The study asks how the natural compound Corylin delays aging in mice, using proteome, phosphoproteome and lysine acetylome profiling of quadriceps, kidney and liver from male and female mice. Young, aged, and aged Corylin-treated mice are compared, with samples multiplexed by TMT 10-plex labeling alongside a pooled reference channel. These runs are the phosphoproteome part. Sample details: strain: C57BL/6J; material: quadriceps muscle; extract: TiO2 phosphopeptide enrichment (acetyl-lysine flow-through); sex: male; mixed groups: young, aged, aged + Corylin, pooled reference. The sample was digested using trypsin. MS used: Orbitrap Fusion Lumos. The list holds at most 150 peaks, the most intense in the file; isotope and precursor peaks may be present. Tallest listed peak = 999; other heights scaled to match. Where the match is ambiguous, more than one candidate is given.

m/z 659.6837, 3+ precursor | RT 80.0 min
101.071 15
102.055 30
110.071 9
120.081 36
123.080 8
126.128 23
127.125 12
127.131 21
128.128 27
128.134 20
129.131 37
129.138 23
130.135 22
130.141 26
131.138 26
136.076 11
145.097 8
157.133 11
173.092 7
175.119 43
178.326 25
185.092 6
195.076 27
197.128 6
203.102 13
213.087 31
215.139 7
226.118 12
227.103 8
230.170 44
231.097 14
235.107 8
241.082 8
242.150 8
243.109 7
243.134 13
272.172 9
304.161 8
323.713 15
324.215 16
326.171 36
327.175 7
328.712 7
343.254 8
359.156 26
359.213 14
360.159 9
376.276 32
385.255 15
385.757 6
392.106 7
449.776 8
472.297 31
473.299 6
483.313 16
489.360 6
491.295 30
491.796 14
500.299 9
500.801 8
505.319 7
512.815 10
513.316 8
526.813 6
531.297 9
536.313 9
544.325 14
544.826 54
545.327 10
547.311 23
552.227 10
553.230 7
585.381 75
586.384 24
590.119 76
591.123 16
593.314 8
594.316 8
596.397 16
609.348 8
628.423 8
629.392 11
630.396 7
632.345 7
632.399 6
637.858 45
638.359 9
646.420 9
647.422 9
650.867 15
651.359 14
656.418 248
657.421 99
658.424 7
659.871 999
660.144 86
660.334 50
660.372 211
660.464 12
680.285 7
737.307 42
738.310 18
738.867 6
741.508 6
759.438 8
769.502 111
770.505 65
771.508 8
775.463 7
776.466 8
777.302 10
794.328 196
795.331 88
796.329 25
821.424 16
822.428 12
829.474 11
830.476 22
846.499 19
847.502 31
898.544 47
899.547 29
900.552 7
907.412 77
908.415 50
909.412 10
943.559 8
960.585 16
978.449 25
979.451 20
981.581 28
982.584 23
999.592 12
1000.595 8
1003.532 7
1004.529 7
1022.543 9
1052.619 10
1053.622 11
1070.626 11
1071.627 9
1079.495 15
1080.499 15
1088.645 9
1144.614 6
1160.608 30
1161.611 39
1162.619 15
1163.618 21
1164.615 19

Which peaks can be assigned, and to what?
[(101.071, "Imm-Q"), (102.055, "Imm-E"), (126.128, "tag reporter"), (127.125, "tag reporter"), (127.131, "tag reporter"), (128.128, "tag reporter"), (128.134, "tag reporter"), (129.131, "tag reporter"), (129.138, "tag reporter"), (130.135, "tag reporter"), (130.141, "tag reporter"), (131.138, "tag reporter"), (145.097, "TA-CO internal"), (173.092, "TA internal"), (175.119, "y1"), (203.102, "ET-CO internal"), (213.087, "ET-H2O internal"), (215.139, "LE-CO internal"), (230.170, "cleaved tag"), (231.097, "ET internal"), (242.150, "ALG internal"), (243.109, "GGQ internal"), (243.134, "LE internal"), (304.161, "y2"), (359.213, "b1"), (392.106, "GGQC[+45.9877] internal"), (472.297, "b2"), (473.299, "b2 isotope"), (552.227, "y4"), (553.230, "y4 isotope"), (585.381, "b3"), (586.384, "b3 isotope"), (628.423, "a4"), (656.418, "b4"), (657.421, "b4 isotope"), (658.424, "b4 2nd isotope"), (680.285, "y5"), (737.307, "y6"), (738.310, "y6 isotope"), (741.508, "a5"), (769.502, "b5"), (770.505, "b5 isotope"), (771.508, "b5 2nd isotope"), (777.302, "y7-NH3"), (794.328, "y7"), (795.331, "y7 isotope"), (796.329, "y7 2nd isotope"), (898.544, "b6"), (899.547, "b6 isotope"), (900.552, "b6 2nd isotope"), (907.412, "y8"), (908.415, "y8 isotope"), (909.412, "y8 2nd isotope"), (978.449, "y9"), (979.451, "y9 isotope"), (981.581, "b7-H2O"), (982.584, "b7-H2O isotope"), (999.592, "b7"), (1000.595, "b7 isotope"), (1052.619, "b8-H2O"), (1053.622, "b8-H2O isotope"), (1070.626, "b8"), (1071.627, "b8 isotope"), (1079.495, "y10"), (1080.499, "y10 isotope")]

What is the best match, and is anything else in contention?
[+229.1629]-ELLALETALGGQC[+45.9877]VER (confidence 99%)